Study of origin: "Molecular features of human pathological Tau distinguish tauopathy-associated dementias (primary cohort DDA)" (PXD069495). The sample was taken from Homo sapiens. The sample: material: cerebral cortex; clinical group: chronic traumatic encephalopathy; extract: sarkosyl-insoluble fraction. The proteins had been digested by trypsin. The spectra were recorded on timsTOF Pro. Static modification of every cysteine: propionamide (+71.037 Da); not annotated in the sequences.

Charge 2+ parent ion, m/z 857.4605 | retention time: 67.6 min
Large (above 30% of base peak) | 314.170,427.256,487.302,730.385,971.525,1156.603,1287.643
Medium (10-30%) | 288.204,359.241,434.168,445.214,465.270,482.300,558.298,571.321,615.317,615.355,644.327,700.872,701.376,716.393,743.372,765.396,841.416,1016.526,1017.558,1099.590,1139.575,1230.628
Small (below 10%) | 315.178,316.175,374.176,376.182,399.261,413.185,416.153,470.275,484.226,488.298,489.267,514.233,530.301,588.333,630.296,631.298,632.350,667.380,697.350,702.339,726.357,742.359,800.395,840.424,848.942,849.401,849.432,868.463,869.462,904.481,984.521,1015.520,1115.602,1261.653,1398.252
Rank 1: ALELMGQLQDQQALR, probability 99%
Formula: C72H124N22O24S
Calculated mass: 1712.8880 Da
Error: +10.8 ppm
Backbone bonds with an ion: 11 of 14
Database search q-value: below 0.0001
Protein match: Huntingtin-interacting protein 1-related protein (HIP1R, O75146)
Position in protein: 732-746
Protein's organism: Homo sapiens
Residues the ladder does not order: A1-L2, L8-Q9, L14-R15
Peaks accounted for:
- y2, 288.204
- y3, 359.241
- y4, 487.302
- y5, 615.355
- y6, 730.385
- y8, 971.525
- y9, 1099.590
- y10, 1156.603
- y11, 1287.643
- y11(2+), 644.327
- y12(2+), 700.872
- y13(2+), 765.396
- b3, 314.170
- b4, 427.256
- b5, 558.298
- b6, 615.317
- b7, 743.372
- b9, 984.521
- y4-NH3, 470.275
- y7-H2O, 840.424
- y7-NH3, 841.416
- y10-NH3, 1139.575
- b7-NH3, 726.357
- a4, 399.261
- a5, 530.301
- p-NH3(2+), 848.942
- internal ELM, 374.176
- y12(2+) iso1, 701.376